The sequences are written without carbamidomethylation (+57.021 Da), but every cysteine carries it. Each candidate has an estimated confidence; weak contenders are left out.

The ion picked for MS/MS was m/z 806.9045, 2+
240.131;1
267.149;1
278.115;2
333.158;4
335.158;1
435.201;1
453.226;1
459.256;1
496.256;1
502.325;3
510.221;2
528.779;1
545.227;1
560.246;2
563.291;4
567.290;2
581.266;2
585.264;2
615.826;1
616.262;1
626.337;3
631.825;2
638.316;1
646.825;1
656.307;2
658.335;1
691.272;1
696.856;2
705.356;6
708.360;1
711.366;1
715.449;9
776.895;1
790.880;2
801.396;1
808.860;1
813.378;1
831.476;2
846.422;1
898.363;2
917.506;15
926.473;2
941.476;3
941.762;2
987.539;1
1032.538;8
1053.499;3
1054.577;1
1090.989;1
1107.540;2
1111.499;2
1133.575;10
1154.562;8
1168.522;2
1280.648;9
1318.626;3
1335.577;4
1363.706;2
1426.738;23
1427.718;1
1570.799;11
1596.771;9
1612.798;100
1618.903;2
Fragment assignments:
333.158 b3
459.256 y8(2+)
502.325 y4
567.290 y10(2+)
581.266 b5
631.825 y11-H2O(2+)
705.356 y12-H2O(2+)
715.449 y6
898.363 b8
917.506 y8
1032.538 y9
1111.499 b10
1133.575 y10
1280.648 y11
1335.577 b12-H2O
1427.718 y12
1612.798 prec
Sequences that fit:
1) GQFFTDSN(+0.98)GREILK (98%)
Mods: deamidation on N8
Molecular formula: C71H109N19O24
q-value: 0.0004
Source protein: Lysosomal alpha-mannosidase (Man2b1, O09159)
Organism: Mus musculus
Precursor neutral mass: 1611.794 Da

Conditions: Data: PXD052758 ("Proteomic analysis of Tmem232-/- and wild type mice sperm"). Material from Mus musculus was analysed. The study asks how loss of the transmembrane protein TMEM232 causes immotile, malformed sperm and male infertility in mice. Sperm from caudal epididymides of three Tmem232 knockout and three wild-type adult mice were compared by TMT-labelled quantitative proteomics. Conditions of this sample: material: sperm from caudal epididymis; time: 8 weeks old; multiplexed genotypes: Tmem232 knockout and wild type. The enzyme used for digestion was trypsin. The measurements were made on timsTOF Pro. Fragments with a clear isotope pattern were recalculated as singly charged ions.